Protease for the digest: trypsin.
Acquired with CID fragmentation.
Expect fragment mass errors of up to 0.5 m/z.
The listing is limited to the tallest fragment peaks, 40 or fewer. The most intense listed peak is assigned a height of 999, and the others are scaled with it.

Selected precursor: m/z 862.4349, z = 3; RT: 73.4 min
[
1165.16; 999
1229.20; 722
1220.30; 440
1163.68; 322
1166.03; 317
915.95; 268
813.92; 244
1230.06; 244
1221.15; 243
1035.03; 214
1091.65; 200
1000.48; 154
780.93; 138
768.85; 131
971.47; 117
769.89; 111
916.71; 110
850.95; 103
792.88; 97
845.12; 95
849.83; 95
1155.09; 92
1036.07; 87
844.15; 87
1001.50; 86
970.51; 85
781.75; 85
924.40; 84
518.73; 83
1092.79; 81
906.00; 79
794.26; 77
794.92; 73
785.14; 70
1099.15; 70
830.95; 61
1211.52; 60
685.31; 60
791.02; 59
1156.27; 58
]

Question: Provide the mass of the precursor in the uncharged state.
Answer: The expression (m/z − 1.00728) × 3 evaluates to 2584.283 Da.

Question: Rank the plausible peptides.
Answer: KQFLEELLTTQCDRFSQEEIK, probability 99%

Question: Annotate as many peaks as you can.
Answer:
  518.73 y(8)++
  792.88 y(13)++
  813.92 b(20)+++ or y(20)-H2O+++
  849.83 y(14)++
  906.00 y(15)++
  970.51 y(16)++ or b(16)++
  1091.65 y(18)++
  1099.15 b(18)++
  1163.68 b(19)++
  1165.16 y(19)++
  1220.30 b(20)++
  1229.20 y(20)++

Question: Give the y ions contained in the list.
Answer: y8, y13, y14, y15, y18, y19 and y20.